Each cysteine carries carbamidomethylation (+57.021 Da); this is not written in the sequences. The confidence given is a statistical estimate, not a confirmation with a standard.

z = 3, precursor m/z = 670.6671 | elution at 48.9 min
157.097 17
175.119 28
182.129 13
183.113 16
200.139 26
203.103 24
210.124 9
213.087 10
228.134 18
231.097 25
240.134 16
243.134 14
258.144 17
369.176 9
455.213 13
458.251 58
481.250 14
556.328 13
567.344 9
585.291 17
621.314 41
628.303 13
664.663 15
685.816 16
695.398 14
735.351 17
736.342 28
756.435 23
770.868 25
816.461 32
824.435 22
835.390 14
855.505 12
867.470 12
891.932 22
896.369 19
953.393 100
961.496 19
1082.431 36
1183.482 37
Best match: QVLEAVDYMHEQGVVHR [99%]
Modifications: none
Theoretical neutral mass: 2008.9789 Da
Matched intensity: 31%
Bond coverage: 10 of 16
Measured neutral mass: 2008.979 Da
Order not fixed by the main ion series: Q1-V2, Y8-M9, Q12-H16
Annotation:
175.119 → y1
200.139 → a2
210.124 → b2-18
228.134 → b2
481.250 → y8^2
628.303 → y10^2
664.663 → prec-18^3
685.816 → y11^2
695.398 → y6
735.351 → y12^2
770.868 → y13^2
824.435 → y7
835.390 → y14^2
891.932 → y15^2
961.496 → y8
Probably mixed in: GVTEGCDYPWR (2+, m/z 670.29): b2 157.097, b3 258.144, y3 458.251, y4 621.314, y5 736.342, y6 896.369, y7 953.393, y8 1082.431, y9 1183.482

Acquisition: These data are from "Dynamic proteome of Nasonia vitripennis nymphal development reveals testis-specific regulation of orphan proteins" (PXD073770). The sample was taken from Nasonia vitripennis. Protease used: trypsin. For these measurements the instrument was Q Exactive HF.